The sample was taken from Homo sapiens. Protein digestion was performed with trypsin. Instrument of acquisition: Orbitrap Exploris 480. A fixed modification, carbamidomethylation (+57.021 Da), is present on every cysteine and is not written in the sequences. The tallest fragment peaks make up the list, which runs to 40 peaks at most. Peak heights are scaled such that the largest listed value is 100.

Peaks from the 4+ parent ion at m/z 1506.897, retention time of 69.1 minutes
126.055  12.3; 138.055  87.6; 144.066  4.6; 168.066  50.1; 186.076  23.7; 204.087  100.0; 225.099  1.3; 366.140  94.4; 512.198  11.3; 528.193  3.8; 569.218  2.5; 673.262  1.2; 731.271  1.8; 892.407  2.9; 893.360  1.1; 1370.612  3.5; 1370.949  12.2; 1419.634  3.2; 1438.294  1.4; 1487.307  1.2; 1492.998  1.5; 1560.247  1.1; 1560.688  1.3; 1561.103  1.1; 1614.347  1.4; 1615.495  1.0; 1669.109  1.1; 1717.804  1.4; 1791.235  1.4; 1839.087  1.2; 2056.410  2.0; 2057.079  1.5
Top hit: no confident match